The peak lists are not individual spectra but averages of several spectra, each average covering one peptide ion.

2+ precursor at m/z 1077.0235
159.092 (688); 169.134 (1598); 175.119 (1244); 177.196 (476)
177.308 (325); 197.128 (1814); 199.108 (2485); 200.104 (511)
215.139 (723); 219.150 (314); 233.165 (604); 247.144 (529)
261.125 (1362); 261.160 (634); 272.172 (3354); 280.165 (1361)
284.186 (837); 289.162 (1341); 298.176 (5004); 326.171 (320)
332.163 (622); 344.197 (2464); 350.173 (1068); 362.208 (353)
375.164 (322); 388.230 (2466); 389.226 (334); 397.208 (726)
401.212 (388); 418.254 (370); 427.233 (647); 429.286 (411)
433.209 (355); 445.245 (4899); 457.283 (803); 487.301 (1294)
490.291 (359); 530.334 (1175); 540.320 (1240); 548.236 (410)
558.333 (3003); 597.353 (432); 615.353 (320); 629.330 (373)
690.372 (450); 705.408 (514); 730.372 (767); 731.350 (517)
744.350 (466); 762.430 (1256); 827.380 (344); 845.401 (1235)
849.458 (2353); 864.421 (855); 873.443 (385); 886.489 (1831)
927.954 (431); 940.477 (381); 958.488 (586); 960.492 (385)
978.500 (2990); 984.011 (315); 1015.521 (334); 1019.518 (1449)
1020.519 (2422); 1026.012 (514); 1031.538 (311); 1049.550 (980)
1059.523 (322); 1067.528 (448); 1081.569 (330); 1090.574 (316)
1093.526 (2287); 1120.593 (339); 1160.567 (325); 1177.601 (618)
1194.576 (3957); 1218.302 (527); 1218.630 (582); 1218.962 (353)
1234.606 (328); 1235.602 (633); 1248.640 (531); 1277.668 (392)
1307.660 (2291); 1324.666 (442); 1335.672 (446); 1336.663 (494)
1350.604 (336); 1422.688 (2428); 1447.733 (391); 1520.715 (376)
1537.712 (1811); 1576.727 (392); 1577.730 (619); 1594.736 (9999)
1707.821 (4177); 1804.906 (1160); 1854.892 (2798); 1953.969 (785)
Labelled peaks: 175.12 y1 +R, 199.11 b2 +TP, 298.18 b3 +V, 445.25 b4 +F, 558.33 b5 +L, 615.35 b6 +G, 730.37 b7 +D, 845.40 b8 +D, 958.49 b9 +L, 1059.52 b10 +T, 1594.74 b15, 1520.72 y14-H2O, 1577.73 y15-H2O, 280.17 b3-H2O, 427.23 b4-H2O, 540.32 b5-H2O, 597.35 b6-H2O, 827.38 b8-H2O, 940.48 b9-H2O, 1576.73 b15-H2O, 530.33 a5, 1031.54 a10, 344.20 internal PVF, 433.21 internal FLGD, 457.28 internal PVFL, 629.33 internal PVFLGD
Proposed peptide: TPVFLGDDLTDESGFAVVN[+0.9840]R - near certain, 99%
PTMs: deamidation on N19; Chemical formula: C95H145N23O34; Share of listed intensity explained: 36%; Cleavages seen: 11 of 19; Source protein: Trehalose-6-phosphate phosphatase (otsB, P31678); Residues: 192-211; Protein's organism: Escherichia coli; Order not fixed by the main ion series: T1-P2, D11-F15, A16-N19

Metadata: In terms of species, the sample is from Escherichia coli. Tandem mass spectra were obtained by HCD.